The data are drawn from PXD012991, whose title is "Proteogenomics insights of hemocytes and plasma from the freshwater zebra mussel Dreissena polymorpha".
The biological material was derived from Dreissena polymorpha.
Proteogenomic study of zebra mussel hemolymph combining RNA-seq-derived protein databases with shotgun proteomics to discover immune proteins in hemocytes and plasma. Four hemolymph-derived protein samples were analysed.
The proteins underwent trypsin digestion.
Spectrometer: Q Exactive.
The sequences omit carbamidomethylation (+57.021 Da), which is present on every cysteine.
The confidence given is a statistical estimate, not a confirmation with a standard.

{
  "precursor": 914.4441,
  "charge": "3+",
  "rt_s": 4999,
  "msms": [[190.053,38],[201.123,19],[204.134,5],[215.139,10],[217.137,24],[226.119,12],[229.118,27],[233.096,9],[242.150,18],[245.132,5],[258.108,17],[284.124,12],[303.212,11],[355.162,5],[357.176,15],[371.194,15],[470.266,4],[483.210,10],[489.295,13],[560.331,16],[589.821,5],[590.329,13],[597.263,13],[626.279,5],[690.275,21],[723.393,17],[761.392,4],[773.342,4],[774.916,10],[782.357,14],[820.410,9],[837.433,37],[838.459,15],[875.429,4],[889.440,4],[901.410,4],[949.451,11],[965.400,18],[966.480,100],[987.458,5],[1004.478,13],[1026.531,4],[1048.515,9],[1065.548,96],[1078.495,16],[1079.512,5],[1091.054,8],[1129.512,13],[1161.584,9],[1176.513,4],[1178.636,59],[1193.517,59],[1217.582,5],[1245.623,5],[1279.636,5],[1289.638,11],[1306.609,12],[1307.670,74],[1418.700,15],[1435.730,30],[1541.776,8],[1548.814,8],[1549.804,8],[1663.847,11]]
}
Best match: (ac)-M(ox)ENKEFQLDLQELVENYAWKR
Match probability: 99%
Mods: acetylation on the N-terminus and oxidation on M1
Formula: C122H185N31O39S
Calculated monoisotopic mass: 2740.3167 Da
Explained intensity: 81%
Cleavages seen: 16 of 20
Protein match: Uncharacterized protein (DPMN_138111, A0A9D4JGZ5)
Location: 1-21
Neutral mass: 2740.310 Da
Labelled peaks:
190.053 b1
201.123 int LD-CO
229.118 int LD
242.150 int QL
258.108 int QE
303.212 y2
357.176 int QLD
371.194 int LQE
483.210 b7++
489.295 y3
560.331 y4
589.821 y9++
597.263 b9++
626.279 b5-CH4SO
690.275 b5
723.393 y5
773.342 b12-H2O++
774.916 y12++
782.357 b12++
820.410 y6-NH3
837.433 y6
901.410 b7-CH4SO
949.451 y7-NH3
965.400 b7
966.480 y7
1026.531 y16++
1048.515 y8-NH3
1065.548 y8
1078.495 b8
1091.054 y17++
1129.512 b9-CH4SO
1178.636 y9
1193.517 b9
1306.609 b10
1307.670 y10
1418.700 y11-NH3
1435.730 y11
1548.814 y12
1663.847 y13